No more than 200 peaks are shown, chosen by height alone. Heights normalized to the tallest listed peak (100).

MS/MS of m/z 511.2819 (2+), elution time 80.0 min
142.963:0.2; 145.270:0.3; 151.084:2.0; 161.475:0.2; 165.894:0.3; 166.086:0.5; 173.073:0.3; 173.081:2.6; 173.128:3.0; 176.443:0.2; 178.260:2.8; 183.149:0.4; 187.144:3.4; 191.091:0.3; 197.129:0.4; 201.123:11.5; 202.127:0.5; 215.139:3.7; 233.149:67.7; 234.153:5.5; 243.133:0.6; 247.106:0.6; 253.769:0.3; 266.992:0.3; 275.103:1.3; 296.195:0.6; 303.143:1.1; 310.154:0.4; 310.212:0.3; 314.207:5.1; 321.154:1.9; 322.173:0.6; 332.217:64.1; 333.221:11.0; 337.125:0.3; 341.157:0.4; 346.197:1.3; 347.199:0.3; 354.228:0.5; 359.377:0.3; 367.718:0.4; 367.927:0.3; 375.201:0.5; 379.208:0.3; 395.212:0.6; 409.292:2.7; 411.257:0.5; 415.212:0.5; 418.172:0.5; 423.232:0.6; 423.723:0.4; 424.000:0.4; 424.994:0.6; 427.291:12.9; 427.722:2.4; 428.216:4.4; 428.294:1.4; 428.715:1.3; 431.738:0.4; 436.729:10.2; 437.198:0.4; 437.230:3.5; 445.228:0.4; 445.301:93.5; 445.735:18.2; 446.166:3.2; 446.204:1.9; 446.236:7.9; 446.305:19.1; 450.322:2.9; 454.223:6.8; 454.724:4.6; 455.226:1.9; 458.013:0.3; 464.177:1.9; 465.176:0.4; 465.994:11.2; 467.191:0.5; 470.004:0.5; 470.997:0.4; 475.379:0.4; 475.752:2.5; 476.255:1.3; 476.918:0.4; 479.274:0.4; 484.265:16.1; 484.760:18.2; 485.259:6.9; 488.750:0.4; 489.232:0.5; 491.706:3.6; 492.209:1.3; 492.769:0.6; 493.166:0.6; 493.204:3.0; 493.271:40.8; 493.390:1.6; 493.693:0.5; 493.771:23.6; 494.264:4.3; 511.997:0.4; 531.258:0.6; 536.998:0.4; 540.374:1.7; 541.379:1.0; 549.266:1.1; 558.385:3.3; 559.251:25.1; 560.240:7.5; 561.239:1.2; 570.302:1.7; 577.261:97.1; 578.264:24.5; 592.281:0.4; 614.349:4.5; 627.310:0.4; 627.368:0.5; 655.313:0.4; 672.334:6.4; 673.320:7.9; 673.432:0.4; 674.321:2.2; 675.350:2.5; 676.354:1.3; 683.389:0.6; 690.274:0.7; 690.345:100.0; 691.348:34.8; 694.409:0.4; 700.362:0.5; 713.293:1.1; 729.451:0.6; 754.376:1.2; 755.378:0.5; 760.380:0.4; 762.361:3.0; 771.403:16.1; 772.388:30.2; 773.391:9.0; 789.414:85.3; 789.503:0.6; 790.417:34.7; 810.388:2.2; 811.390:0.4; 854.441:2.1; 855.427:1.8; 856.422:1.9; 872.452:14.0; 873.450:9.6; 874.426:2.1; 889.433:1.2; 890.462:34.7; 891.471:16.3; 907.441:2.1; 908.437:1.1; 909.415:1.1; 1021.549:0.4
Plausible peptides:
  EYGNIIVTL, very high, 99%
Theoretical neutral mass: 1020.5492 Da | Precursor error: +0.1 ppm | Intensity explained: 73% | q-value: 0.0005 | Protein match: Receptor-type tyrosine-protein phosphatase gamma (PTPRG, P23470) | Residues: 972-980 | Precursor neutral mass: 1020.549 Da
Labelled peaks: 690.345 -> b6 | 577.261 -> b5 | 445.301 -> y4 | 789.414 -> b7 | 233.149 -> y2 | 332.217 -> y3 | 691.348 -> b6+i | 790.417 -> b7+i | 890.462 -> b8 | 772.388 -> b7-NH3 | 559.251 -> b5-H2O | 578.264 -> b5+i | 891.471 -> b8+i | 771.403 -> b7-H2O | 872.452 -> b8-H2O | 427.291 -> y4-H2O | 201.123 -> internal-VT | 333.221 -> y3+i | 873.450 -> b8-H2O+i | 773.391 -> b7-NH3+i | 673.320 -> b6-NH3 | 672.334 -> b6-H2O | 234.153 -> y2+i | 314.207 -> y3-H2O | 215.139 -> y2-H2O | 558.385 -> y5 | 446.166 -> b4-H2O | 173.128 -> internal-VT-CO | 674.321 -> b6-NH3+i | 464.177 -> b4 | 540.374 -> y5-H2O | 428.294 -> y4-H2O+i | 275.103 -> b2-H2O | 549.266 -> a5 | 541.379 -> y5-H2O+i | 729.451 -> y7 | 202.127 -> internal-VT+i | 1021.549 -> prec | 465.176 -> b4+i

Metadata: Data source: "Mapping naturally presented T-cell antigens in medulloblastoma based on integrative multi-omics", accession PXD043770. Organism: Homo sapiens. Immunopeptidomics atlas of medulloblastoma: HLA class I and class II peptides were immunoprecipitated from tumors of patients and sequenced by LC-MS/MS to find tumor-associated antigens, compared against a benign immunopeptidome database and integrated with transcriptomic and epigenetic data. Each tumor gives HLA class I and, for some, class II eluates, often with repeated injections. Experimental condition: material: brain tumor tissue; clinical group: medulloblastoma; extract: HLA class I immunoprecipitation (W6/32). These peptides were analyzed without prior protease digestion. Instrument: Orbitrap Fusion Lumos; fragmentation: CID.